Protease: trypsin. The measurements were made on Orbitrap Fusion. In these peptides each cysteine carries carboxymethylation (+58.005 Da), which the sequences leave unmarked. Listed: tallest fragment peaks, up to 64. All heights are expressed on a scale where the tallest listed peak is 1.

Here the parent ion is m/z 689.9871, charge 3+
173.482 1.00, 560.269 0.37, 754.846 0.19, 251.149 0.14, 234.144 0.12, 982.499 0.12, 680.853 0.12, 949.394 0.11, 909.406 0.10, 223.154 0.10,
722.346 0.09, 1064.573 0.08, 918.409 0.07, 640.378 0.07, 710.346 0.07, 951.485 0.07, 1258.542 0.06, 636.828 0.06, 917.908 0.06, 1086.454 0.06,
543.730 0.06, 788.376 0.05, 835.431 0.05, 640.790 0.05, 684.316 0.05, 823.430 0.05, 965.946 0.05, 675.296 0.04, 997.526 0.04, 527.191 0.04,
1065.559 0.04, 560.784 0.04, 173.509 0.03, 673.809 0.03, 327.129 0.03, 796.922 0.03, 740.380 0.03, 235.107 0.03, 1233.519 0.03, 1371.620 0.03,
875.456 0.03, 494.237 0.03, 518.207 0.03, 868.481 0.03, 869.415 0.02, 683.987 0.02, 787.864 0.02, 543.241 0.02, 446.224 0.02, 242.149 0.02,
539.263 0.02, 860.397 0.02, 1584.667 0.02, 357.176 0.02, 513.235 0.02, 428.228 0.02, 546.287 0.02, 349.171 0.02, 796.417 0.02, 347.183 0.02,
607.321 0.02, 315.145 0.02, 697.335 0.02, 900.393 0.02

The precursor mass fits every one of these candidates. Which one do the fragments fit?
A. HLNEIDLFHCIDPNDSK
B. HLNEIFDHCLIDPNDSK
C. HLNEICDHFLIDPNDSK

A, i.e. HLNEIDLFHCIDPNDSK.

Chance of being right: 99%
Ion assignments: y2+ (234.144), y3+ (349.171), y5+ (560.269), y6+ (675.296), y7+ (788.376), y8+ (949.394), y9+ (1086.454), y9++ (543.730), y10+ (1233.519), y11++ (673.809), y13++ (787.864), y15++ (909.406), y16++ (965.946), b2+ (251.149), b4+ (494.237), b5+ (607.321), b6+ (722.346), b7+ (835.431), b8+ (982.499), b10++ (640.790), b11++ (697.335), b12++ (754.846), b14++ (860.397), b15++ (917.908), y5-NH3+ (543.241), y15-H2O++ (900.393), b3-H2O+ (347.183), a2+ (223.154), p-H2O+++ (683.987), p-NH3+++ (684.316), internal DPN (327.129), internal LNE (357.176), internal HCID (527.191), b15++ iso1 (918.409)